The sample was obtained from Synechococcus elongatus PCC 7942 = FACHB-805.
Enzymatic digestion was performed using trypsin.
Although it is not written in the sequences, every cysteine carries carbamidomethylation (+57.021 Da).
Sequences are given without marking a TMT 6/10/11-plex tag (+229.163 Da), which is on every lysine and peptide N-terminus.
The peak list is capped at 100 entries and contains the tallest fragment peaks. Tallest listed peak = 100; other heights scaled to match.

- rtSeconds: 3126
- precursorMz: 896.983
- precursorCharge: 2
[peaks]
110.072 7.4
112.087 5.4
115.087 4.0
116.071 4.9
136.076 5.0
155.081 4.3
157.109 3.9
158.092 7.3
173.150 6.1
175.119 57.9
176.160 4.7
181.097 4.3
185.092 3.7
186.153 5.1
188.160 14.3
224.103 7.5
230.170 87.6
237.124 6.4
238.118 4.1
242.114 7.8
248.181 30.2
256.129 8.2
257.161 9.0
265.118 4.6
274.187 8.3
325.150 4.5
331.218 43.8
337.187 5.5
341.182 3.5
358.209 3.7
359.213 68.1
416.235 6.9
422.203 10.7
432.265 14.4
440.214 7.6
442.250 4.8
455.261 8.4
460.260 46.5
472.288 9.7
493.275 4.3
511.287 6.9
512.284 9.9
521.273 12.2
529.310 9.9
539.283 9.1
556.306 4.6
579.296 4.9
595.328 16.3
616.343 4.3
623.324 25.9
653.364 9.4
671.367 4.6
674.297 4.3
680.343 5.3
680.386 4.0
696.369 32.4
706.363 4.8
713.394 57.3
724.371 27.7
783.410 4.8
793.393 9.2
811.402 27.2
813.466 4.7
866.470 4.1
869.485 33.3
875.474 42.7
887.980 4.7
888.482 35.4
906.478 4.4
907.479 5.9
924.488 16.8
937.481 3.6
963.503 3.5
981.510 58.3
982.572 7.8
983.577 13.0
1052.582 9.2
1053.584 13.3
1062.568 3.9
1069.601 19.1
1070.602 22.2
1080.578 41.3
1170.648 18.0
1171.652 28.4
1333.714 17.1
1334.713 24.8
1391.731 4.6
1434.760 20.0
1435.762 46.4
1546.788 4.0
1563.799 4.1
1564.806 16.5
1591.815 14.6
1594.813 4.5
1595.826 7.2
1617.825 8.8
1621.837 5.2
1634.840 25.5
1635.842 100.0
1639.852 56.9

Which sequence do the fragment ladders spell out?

The neutral mass calculated from the precursor m/z 896.983 and charge 2+ is 1791.951 Da.

In the y series, reading runs from the C-terminus and begins at water plus a proton (19.018):
y1 175.119: +156.101 = R
y2 274.187: +99.068 = V
y4 472.288: +198.101 = a gap consistent with P + T
y5 529.310: +57.022 = G
y6 616.343: +87.033 = S
y7 713.394: +97.051 = P
y? 869.485: +156.091 = a gap consistent with R, or G + V
y? 982.572: +113.087 = L/I
y? 1069.601: +87.029 = S
y? 1170.648: +101.047 = T
y? 1333.714: +163.066 = Y
y? 1434.760: +101.046 = T
Mass difference, last y ion to MH+: 358.20 = E with the terminal +229.16

b series | from N-terminus | start H+ (1.007):
b1 359.213: +358.206 = E with the terminal +229.16
b2 460.260: +101.047 = T
b3 623.324: +163.064 = Y
b4 724.371: +101.047 = T
b5 811.402: +87.031 = S
b6 924.488: +113.086 = L/I
b7 981.510: +57.022 = G
b8 1080.578: +99.068 = V

Result: ETYTSLGVPSG<gap 198.101>VR, incomplete where a mass is shown. I and L are not distinguished.

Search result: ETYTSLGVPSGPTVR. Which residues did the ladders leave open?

198.101 Da is PT, whose residues add up to 198.100.
The whole peptide comes to 1791.957 Da, against 1791.951 measured.

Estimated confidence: very strong
Labelled peaks:
immonium R-NH3	112.087
immonium Y	136.076
int GP	155.081
y(1)-H2O	157.109
y(1)-NH3	158.092
y(1)	175.119
int PS	185.092
int PSG-H2O	224.103
tag ion	230.170
int TY-CO	237.124
int GPT-H2O	238.118
int PSG	242.114
int GPT	256.129
y(2)-NH3	257.161
int TY	265.118
y(2)	274.187
a(1)	331.218
int GVPS	341.182
y(3)-NH3	358.209
b(1)	359.213
a(2)	432.265
int PSGPT	440.214
b(2)-H2O	442.250
y(4)-NH3	455.261
b(2)	460.260
y(4)	472.288
y(5)-NH3	512.284
y(5)	529.310
int PSGPTV	539.283
a(3)	595.328
y(6)	616.343
b(3)	623.324
y(7)-NH3	696.369
b(4)-H2O	706.363
y(7)	713.394
b(4)	724.371
a(5)	783.410
b(5)-H2O	793.393
b(5)	811.402
y(9)	869.485
prec-H2O 2+	887.980
b(6)-H2O	906.478
b(6)	924.488
b(7)-H2O	963.503
b(7)	981.510
y(10)	982.572
y(11)-NH3	1052.582
b(8)-H2O	1062.568
y(11)	1069.601
y(11) isotope	1070.602
b(8)	1080.578
y(12)	1170.648
y(13)	1333.714
y(13) isotope	1334.713
y(14)	1434.760